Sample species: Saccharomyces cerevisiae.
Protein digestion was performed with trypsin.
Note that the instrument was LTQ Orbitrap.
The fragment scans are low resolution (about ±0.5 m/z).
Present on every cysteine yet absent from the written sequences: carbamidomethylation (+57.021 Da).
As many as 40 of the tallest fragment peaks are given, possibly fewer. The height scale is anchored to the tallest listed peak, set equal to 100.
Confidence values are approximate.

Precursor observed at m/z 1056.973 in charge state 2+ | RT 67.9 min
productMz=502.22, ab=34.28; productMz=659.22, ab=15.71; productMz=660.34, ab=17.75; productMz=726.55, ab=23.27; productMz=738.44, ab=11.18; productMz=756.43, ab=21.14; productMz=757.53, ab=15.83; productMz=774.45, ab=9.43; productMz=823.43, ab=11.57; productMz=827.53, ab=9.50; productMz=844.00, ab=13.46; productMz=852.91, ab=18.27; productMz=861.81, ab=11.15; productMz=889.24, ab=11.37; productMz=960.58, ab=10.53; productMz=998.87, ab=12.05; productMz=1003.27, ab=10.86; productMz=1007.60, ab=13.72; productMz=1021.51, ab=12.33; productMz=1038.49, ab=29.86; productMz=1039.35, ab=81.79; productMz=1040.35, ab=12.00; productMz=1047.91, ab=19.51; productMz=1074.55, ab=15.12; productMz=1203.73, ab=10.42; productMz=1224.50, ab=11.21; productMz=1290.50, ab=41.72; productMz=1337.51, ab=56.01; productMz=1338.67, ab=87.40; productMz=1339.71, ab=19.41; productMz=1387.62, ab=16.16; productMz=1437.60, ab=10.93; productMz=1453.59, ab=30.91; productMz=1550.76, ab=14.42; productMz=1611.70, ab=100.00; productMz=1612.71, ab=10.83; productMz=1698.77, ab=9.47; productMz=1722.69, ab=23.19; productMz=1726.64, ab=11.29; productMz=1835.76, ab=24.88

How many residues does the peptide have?
Length: 18 residues.

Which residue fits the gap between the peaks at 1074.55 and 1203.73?
Here the gap is 129.18, a match for glutamate (E) with its residue mass of 129.04.

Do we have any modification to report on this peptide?
No reportable modification.

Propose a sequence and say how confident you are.
KEEDGTYSENAYYTAIMK (0.99)

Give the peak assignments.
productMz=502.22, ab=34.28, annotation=b4; productMz=659.22, ab=15.71, annotation=?; productMz=660.34, ab=17.75, annotation=b6; productMz=726.55, ab=23.27, annotation=y6; productMz=738.44, ab=11.18, annotation=?; productMz=756.43, ab=21.14, annotation=?; productMz=757.53, ab=15.83, annotation=?; productMz=774.45, ab=9.43, annotation=?; productMz=823.43, ab=11.57, annotation=b7; productMz=827.53, ab=9.50, annotation=?; productMz=844.00, ab=13.46, annotation=?; productMz=852.91, ab=18.27, annotation=?; productMz=861.81, ab=11.15, annotation=b15^2; productMz=889.24, ab=11.37, annotation=y7; productMz=960.58, ab=10.53, annotation=y8; productMz=998.87, ab=12.05, annotation=?; productMz=1003.27, ab=10.86, annotation=?; productMz=1007.60, ab=13.72, annotation=?; productMz=1021.51, ab=12.33, annotation=b9-H2O; productMz=1038.49, ab=29.86, annotation=?; productMz=1039.35, ab=81.79, annotation=b9; productMz=1040.35, ab=12.00, annotation=b9 13C; productMz=1047.91, ab=19.51, annotation=parent-H2O^2; productMz=1074.55, ab=15.12, annotation=y9; productMz=1203.73, ab=10.42, annotation=y10; productMz=1224.50, ab=11.21, annotation=b11; productMz=1290.50, ab=41.72, annotation=y11; productMz=1337.51, ab=56.01, annotation=?; productMz=1338.67, ab=87.40, annotation=?; productMz=1339.71, ab=19.41, annotation=?; productMz=1387.62, ab=16.16, annotation=b12; productMz=1437.60, ab=10.93, annotation=?; productMz=1453.59, ab=30.91, annotation=y12; productMz=1550.76, ab=14.42, annotation=b13; productMz=1611.70, ab=100.00, annotation=y14; productMz=1612.71, ab=10.83, annotation=y14 13C; productMz=1698.77, ab=9.47, annotation=?; productMz=1722.69, ab=23.19, annotation=b15; productMz=1726.64, ab=11.29, annotation=y15; productMz=1835.76, ab=24.88, annotation=b16

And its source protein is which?
Multisubstrate pseudouridine synthase 7 (PUS7, Q08647), residues 424 to 441.

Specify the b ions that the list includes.
b4, b6, b7, b9, b11, b12, b13, b15 and b16.

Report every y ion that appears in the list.
y6, y7, y8, y9, y10, y11, y12, y14 and y15.